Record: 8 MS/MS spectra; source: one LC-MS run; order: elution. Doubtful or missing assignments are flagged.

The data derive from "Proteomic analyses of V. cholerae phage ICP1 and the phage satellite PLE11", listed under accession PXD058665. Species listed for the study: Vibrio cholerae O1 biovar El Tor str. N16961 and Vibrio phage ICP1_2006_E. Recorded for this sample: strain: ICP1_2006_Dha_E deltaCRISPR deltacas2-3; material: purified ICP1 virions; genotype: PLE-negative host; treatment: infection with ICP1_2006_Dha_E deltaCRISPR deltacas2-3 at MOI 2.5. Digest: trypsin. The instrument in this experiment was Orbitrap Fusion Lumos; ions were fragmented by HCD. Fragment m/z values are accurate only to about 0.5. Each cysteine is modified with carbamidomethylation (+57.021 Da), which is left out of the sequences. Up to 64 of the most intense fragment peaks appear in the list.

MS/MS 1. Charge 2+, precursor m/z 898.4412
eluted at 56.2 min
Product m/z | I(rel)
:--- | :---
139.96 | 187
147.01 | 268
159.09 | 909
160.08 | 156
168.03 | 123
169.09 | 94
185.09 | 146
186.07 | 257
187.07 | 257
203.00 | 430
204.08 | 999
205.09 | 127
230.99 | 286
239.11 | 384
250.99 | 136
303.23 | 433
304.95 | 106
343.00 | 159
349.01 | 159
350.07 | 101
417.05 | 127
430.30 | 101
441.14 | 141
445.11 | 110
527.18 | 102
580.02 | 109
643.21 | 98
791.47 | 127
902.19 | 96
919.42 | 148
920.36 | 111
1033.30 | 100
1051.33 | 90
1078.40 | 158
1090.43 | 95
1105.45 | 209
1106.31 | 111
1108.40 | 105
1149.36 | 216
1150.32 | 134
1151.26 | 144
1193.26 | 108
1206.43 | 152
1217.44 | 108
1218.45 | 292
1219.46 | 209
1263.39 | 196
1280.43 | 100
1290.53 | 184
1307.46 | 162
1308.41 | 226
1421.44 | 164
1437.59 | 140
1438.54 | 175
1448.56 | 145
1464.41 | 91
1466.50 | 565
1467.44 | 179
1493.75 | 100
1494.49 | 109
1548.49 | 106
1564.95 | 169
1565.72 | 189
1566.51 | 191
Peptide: TEQGYIADRN(+0.98)ASWVGK (confidence 0.75); else TEQ(+0.98)GYIADRNASWVGK (confidence 0.15)
The doubt is over which residue is modified.
Peaks accounted for, assuming the first:
147.01 → y1
159.09 → W immonium
186.07 → y2-H2O
203.00 → a2
204.08 → y2
230.99 → b2
303.23 → y3
1033.30 → y9
1149.36 → b10
1150.32 → b10 M+1
1217.44 → y11
1290.53 → b12-NH3
1307.46 → b12
1437.59 → y13
1565.72 → y14

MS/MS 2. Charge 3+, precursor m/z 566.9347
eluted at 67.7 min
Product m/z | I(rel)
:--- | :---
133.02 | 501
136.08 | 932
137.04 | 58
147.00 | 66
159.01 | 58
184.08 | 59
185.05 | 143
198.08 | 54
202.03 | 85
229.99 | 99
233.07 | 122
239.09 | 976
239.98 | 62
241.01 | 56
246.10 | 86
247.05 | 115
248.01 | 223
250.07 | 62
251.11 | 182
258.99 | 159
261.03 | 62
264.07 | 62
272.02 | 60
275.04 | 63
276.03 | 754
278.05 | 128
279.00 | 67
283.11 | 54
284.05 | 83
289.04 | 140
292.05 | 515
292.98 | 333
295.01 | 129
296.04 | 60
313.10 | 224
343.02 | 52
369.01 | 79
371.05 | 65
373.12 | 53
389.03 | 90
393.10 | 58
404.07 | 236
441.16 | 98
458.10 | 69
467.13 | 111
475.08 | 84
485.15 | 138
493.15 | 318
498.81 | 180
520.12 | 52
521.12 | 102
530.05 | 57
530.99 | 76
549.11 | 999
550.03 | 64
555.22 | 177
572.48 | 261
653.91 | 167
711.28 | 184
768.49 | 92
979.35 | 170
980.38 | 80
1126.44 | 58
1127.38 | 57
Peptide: YNN(+0.98)YFGGGNRPWRP (confidence 0.65); else YN(+0.98)NYFGGGNRPWRP (confidence 0.30)
The doubt is over which residue is modified.
Peaks accounted for, assuming the first:
136.08 → Y immonium
159.01 → W immonium
250.07 → a2
261.03 → b2-NH3
272.02 → y2
278.05 → b2
295.01 → y7 3+
393.10 → b3
441.16 → y3-NH3
458.10 → y3
498.81 → y9 2+
555.22 → y4
572.48 → y10 2+
653.91 → y11 2+
711.28 → y5 or y12 2+
768.49 → y13 2+

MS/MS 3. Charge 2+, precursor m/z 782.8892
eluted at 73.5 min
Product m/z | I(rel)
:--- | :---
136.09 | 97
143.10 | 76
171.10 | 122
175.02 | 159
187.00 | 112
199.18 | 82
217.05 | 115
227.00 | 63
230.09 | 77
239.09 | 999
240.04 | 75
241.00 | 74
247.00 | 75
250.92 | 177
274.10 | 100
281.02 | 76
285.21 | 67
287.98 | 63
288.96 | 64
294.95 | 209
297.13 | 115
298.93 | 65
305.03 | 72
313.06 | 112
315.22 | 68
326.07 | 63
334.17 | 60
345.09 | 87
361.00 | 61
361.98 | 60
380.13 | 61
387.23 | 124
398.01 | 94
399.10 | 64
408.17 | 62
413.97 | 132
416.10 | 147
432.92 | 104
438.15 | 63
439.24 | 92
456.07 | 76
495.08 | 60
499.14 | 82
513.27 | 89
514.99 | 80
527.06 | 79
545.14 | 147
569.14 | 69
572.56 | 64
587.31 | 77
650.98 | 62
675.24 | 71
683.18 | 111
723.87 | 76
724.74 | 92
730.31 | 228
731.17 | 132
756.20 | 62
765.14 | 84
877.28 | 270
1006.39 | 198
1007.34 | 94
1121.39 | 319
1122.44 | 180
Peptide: TN(+0.98)GGIDEFGSAQLVR (confidence 0.98)
Backbone bonds with an ion: 7 of 14
Residues the ladder does not order: T1-N2, G3-I5, G9-Q12, L13-V14
Peaks accounted for:
175.02 → y1
199.18 → b2-H2O
217.05 → b2
274.10 → y2 or b3
313.06 → b4-H2O
387.23 → y3
416.10 → a5
439.24 → y8 2+
569.14 → y5-NH3
730.31 → y7
731.17 → y7 M+1
877.28 → y8
1006.39 → y9
1007.34 → y9 M+1
1121.39 → y10
1122.44 → y10 M+1

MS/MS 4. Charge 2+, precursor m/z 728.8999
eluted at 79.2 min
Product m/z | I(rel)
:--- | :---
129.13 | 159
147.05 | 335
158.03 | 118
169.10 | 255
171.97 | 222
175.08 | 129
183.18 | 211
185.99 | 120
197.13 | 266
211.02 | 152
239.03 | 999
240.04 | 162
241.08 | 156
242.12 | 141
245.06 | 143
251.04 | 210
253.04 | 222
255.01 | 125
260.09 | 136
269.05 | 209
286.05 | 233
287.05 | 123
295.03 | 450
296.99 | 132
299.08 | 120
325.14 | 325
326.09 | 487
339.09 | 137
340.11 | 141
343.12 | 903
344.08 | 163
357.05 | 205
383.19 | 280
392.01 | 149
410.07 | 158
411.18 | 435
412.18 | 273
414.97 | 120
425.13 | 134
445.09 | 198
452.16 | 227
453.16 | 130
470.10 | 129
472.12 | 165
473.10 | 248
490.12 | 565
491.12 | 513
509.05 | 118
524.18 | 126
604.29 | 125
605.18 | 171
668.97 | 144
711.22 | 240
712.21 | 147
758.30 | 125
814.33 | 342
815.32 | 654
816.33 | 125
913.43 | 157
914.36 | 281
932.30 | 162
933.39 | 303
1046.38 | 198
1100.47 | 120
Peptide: GNNASVVPIN(+0.98)FPVK (confidence 0.90)
Backbone bonds with an ion: 9 of 13
Residues the ladder does not order: G1-N2, S5-V6, P8-I9, P12-V13
Peaks accounted for:
147.05 → y1
171.97 → b2
269.05 → b3-NH3
286.05 → b3
325.14 → y3-H2O
326.09 → y3-NH3
339.09 → b4-H2O
340.11 → b4-NH3
343.12 → y3
357.05 → b4
472.12 → y4-H2O
490.12 → y4
605.18 → y5
815.32 → y7
816.33 → y7 M+1
914.36 → y8
1100.47 → y10

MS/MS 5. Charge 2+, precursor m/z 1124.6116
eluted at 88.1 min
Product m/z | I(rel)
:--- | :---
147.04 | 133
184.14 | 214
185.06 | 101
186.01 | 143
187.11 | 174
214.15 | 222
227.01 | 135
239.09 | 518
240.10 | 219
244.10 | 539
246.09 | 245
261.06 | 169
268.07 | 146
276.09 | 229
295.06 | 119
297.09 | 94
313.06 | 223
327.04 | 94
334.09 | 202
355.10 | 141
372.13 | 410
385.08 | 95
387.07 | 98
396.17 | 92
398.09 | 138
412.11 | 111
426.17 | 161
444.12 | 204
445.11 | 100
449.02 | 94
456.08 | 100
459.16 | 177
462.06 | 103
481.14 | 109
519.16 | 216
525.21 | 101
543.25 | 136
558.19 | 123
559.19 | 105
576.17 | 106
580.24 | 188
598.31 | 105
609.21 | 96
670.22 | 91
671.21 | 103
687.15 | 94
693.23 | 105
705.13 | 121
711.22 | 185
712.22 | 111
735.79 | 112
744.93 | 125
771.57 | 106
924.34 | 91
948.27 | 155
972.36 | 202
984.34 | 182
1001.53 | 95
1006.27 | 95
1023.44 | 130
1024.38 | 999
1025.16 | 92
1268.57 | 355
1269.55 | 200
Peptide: DQQFGEFKPAVGTTALVNVVK (confidence 0.99)
Backbone bonds with an ion: 11 of 20
Residues the ladder does not order: D1-Q2, F7-K8, P9-V11, G12-A15, L16-V17, N18-V19
Peaks accounted for:
147.04 → y1
227.01 → b2-NH3
244.10 → b2
246.09 → y2
355.10 → b3-NH3
372.13 → b3
459.16 → y4
519.16 → b4
558.19 → b5-H2O or y5
576.17 → b5
671.21 → y6
687.15 → b6-H2O
705.13 → b6
1001.53 → y10
1268.57 → y13
1269.55 → y13 M+1

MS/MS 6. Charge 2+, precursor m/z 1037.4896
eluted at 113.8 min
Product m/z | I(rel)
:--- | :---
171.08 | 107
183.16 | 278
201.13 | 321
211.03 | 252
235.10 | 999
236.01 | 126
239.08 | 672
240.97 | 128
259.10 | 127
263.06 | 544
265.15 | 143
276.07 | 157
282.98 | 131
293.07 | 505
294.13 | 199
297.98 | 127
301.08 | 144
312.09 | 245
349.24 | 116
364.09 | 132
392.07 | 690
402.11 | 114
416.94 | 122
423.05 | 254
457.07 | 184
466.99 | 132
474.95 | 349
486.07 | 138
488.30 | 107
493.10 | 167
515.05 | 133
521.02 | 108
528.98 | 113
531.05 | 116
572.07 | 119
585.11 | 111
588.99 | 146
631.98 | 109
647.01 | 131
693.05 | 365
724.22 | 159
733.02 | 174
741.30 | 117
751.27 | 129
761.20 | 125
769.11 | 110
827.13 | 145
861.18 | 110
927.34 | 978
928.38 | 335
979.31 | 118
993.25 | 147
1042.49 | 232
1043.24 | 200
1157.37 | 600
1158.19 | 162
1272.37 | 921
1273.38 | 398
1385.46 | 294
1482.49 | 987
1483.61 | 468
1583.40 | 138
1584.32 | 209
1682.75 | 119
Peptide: VYEVTPLN(+0.98)DDWNGFFTR (confidence 0.95)
Backbone bonds with an ion: 11 of 16
Residues the ladder does not order: V1-Y2, V4-T5, N12-F14, T16-R17
Peaks accounted for:
235.10 → a2
259.10 → y2-NH3
263.06 → b2
276.07 → y2
364.09 → a3
392.07 → b3
423.05 → y3
693.05 → y11 2+
724.22 → y6-NH3
741.30 → y6
927.34 → y7
928.38 → y7 M+1
1042.49 → y8
1157.37 → y9
1158.19 → y9 M+1
1272.37 → y10
1273.38 → y10 M+1
1385.46 → y11
1482.49 → y12
1483.61 → y12 M+1
1682.75 → y14

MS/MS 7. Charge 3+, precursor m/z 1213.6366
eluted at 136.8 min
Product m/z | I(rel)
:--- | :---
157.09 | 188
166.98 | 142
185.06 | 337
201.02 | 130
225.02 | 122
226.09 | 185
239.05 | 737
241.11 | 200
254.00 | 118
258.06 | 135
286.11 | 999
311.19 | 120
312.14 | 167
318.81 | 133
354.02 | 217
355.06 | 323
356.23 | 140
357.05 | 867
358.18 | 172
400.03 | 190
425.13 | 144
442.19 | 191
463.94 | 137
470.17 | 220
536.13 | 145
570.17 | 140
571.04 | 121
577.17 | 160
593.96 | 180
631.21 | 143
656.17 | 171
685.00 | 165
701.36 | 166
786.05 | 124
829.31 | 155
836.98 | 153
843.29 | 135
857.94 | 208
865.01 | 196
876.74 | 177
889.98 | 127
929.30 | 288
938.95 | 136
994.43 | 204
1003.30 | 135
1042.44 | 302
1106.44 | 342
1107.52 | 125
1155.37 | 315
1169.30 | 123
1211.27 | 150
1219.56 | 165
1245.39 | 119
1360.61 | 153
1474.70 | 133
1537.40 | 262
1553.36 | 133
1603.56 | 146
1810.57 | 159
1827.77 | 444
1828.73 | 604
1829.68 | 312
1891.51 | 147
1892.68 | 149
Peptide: GDLALPSSLGFFEIEGLPQENGFIITNM(+15.99)TLGGKR isolated at M+1 (confidence 0.40)
Peaks accounted for:
157.09 → y1-H2O
258.06 → a3
286.11 → b3
357.05 → b4
358.18 → b4 M+1
400.03 → y4-NH3
442.19 → a5
470.17 → b5
631.21 → y6
865.01 → b17-H2O 2+
1003.30 → y18 2+
1106.44 → y10
1107.52 → y10 M+1
1219.56 → y11

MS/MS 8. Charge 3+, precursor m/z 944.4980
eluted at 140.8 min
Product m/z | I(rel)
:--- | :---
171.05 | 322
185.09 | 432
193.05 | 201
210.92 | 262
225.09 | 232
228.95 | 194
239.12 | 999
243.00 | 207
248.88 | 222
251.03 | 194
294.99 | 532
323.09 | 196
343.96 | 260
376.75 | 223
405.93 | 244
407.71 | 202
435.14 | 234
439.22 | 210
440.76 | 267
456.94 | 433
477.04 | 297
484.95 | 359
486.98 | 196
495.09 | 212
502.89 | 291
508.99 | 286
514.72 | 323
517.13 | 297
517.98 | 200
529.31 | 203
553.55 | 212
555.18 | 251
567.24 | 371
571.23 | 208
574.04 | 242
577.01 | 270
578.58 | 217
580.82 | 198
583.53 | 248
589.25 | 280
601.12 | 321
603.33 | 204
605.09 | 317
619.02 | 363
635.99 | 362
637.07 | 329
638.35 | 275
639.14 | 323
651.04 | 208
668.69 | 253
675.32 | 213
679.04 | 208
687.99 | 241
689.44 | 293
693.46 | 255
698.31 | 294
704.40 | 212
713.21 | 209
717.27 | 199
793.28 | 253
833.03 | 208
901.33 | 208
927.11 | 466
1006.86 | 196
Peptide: no peptide assigned